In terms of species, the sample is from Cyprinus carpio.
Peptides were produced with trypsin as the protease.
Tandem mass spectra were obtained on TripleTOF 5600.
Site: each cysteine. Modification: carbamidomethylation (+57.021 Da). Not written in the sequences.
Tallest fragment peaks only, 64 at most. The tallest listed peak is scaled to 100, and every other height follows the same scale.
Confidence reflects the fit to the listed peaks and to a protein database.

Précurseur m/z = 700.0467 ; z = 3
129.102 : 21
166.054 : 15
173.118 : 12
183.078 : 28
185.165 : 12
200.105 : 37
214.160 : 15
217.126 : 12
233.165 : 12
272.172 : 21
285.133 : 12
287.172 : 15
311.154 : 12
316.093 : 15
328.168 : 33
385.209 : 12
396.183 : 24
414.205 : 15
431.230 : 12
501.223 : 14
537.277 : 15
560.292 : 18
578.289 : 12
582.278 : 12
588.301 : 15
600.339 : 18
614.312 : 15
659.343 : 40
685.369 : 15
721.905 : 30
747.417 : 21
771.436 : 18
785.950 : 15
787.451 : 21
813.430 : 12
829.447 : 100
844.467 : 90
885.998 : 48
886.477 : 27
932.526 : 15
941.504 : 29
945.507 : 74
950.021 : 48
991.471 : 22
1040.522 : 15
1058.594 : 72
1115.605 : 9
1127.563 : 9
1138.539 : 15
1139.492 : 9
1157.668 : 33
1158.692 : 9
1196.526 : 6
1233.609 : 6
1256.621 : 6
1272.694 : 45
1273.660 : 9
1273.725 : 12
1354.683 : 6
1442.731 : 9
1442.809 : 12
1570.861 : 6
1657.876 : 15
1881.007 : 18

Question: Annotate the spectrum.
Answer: {"431.230": "y4", "659.343": "y6 +VE", "787.451": "y7 +K", "844.467": "y8 +G", "945.507": "y9 +T", "1058.594": "y10 +L", "1157.668": "y11 +V", "1272.694": "y12 +D", "1442.809": "y14 +GL", "721.905": "y14^2", "1570.861": "y15 +Q", "1657.876": "y16 +S", "829.447": "y16^2", "885.998": "y17^2 +L", "950.021": "y18^2 +Q", "200.105": "b2 +AQ", "1040.522": "b10", "414.205": "y4-17", "1881.007": "y18-18", "941.504": "y18-17^2", "183.078": "b2-17", "287.172": "TGK internal", "385.209": "GLDV internal"}

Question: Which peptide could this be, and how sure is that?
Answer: AQQLSQGLDVLTGKVENAAR 99%

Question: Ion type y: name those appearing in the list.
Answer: y4, y6, y7, y8, y9, y10, y11, y12, y14, y15, y16, y17 and y18.

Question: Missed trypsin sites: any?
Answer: 1, C-terminal to K14.

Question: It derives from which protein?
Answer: Vinculin (A0A8C1Q6N3), residues 385 to 404 (not unique: other genes encoding it, 9).